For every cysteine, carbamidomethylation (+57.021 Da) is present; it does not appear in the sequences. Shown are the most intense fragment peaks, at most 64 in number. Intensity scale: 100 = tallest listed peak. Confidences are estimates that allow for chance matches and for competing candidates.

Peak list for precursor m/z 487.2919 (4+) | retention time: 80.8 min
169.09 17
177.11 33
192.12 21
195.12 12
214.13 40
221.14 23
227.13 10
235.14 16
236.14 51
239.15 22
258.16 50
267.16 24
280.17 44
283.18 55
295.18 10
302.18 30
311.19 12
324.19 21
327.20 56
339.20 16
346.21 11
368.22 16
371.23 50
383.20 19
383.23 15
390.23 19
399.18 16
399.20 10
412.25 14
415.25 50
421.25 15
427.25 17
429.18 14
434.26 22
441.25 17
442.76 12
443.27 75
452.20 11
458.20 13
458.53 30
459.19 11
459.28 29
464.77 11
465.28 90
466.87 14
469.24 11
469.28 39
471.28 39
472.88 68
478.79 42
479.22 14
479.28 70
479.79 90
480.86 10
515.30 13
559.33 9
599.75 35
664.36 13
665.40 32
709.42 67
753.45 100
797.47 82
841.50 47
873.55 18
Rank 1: LTPAPPAGVLRTPLPVTVF
P(correct): 0.60
Observed mass: 1945.138 Da
Matched peaks: 465.28 [y4]; 515.30 [y9²⁺]; 383.23 [b4]; 841.50 [b17²⁺]; 559.33 [b6-H2O]

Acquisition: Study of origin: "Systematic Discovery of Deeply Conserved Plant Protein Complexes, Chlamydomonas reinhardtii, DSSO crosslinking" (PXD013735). The sample under study is from Chlamydomonas reinhardtii. Experimental condition: run type: fraction series; strain: UTEX 90; material: whole-cell native extract; treatment: DSSO crosslinking (0.5 mM, 1 hour); extract: size exclusion chromatography fraction of native extract; fraction: SEC fraction 14. Digestion was done with chymotrypsin. Precursors were fragmented using CID; instrument: Orbitrap Fusion Lumos.